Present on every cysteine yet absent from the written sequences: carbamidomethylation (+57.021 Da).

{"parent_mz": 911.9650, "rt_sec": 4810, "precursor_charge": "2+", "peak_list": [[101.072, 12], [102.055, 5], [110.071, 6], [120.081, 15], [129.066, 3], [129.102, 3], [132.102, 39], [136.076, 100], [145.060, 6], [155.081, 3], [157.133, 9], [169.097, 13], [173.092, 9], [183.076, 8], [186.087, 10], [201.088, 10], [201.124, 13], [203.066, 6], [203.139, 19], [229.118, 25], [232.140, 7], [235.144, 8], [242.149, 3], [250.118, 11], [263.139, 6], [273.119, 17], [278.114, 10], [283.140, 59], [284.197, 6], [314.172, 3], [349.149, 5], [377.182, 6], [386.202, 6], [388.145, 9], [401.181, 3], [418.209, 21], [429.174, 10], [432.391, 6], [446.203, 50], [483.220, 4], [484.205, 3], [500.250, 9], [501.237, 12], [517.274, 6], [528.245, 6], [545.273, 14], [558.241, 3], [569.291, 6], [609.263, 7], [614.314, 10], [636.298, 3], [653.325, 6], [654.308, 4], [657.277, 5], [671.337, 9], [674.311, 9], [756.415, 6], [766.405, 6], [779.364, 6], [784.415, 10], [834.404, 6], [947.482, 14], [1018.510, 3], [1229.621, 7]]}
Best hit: LDSGQLGLYPANYVEAI
Chance of being right: 99%
Alternatives: none found
PTMs: none | Calculated monoisotopic mass: 1821.9149 Da | Precursor error: +0.3 ppm | From protein: Protein kinase C and casein kinase substrate in neurons protein 1 (Pacsin1, Q61644) | Residues: 425-441 | Measured neutral mass: 1821.915 Da | Stretches of unproven order: L1-D2, S3-Q5, P10-N12, Y13-E15
Ion assignments: 132.102 y(1), 203.139 y(2), 229.118 b(2), 501.237 b(5), 614.314 b(6), 671.337 b(7), 784.415 b(8), 947.482 b(9), 1229.621 b(12), 314.172 y(3)-H2O, 483.220 b(5)-H2O, 484.205 b(5)-NH3, 653.325 b(7)-H2O, 654.308 b(7)-NH3, 766.405 b(8)-H2O, 201.124 a(2), 273.119 int(SGQ), 283.140 int(PAN), 284.197 int(LGL), 349.149 int(ANY), 377.182 int(NYV), 386.202 int(SGQL), 388.145 int(DSGQ), 446.203 int(YPAN), 545.273 int(PANYV), 674.311 int(PANYVE), 101.072 Q immonium, 102.055 E immonium, 136.076 Y immonium

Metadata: The sample analysed here came from Mus musculus. Conditions of this sample: strain: C57BL/6J; material: hippocampus; time: 7 days after status epilepticus induction. Protease used: trypsin. MS/MS acquired on Q Exactive.